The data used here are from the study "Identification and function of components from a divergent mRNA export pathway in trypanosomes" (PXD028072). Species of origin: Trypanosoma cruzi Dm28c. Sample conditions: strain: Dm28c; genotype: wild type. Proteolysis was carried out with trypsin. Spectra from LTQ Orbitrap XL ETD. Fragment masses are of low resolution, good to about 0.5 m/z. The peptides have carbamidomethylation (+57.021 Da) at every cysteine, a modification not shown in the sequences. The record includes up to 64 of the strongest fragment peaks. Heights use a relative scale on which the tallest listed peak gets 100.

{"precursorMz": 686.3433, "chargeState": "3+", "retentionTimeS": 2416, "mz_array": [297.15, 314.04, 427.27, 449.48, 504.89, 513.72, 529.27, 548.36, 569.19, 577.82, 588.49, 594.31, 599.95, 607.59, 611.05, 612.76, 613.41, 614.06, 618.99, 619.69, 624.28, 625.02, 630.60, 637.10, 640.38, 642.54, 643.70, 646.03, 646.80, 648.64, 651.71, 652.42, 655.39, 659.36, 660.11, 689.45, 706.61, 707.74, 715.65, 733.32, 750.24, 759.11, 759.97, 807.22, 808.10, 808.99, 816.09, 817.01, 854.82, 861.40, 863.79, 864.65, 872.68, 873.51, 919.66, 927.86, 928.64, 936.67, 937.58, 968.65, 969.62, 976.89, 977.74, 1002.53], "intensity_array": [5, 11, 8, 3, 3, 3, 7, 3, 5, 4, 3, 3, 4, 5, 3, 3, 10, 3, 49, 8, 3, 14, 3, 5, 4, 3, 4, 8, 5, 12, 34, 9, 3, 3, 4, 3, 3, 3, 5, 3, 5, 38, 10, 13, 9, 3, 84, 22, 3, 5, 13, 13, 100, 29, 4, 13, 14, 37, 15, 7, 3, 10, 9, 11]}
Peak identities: 588.49 [y5], 689.45 [y6], 513.72 [y9(2+)], 577.82 [y10(2+)], 651.71 [y11(2+)], 759.11 [y13(2+)], 816.09 [y14(2+)], 872.68 [y15(2+)], 936.67 [y16(2+)], 625.02 [y16(3+)], 648.64 [y17(3+)], 314.04 [b3], 427.27 [b4], 297.15 [b3-17]
Peptide: NAQLNSQFQEAHTNLSVR - 0.99
Formula: C86H137N29O30; Monoisotopic mass: 2056.0086 Da; Precursor error: -0.3 ppm; Share of listed intensity explained: 48%; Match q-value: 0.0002; Precursor neutral mass: 2056.008 Da; Residues the ladder does not order: S6-Q7, E10-H12, N14-R18